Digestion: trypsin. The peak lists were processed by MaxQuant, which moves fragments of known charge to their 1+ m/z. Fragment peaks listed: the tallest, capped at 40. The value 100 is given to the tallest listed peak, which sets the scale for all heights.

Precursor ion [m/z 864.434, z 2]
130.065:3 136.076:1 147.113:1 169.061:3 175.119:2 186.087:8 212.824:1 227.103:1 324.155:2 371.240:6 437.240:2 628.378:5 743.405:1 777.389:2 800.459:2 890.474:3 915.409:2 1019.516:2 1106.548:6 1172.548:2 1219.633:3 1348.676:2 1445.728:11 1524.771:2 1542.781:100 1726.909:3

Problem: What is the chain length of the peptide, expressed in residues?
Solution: 16 residues.

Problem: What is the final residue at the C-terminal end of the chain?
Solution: R, that is, arginine.

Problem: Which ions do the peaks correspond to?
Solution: 169.061 is b2-NH3; 175.119 is y1; 186.087 is b2; 227.103 is internal PE; 324.155 is internal PPE; 371.240 is y3; 437.240 is internal PPEL; 628.378 is y6; 743.405 is y7; 890.474 is y8; 1019.516 is y9; 1106.548 is y10; 1219.633 is y11; 1348.676 is y12; 1445.728 is y13; 1524.771 is y14-H2O; 1542.781 is y14

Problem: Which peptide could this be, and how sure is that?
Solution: GQPPELSEFDSAVPVR (99%)

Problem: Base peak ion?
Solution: Peak m/z 1542.781 -> y14: the last 14 residues (PPELSEFDSAVPVR), charge 1+.

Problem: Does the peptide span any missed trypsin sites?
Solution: Count: 0.

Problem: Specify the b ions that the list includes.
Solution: b2.

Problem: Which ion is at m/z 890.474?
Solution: m/z 890.474 is y8: the last 8 residues (FDSAVPVR), charge 1+.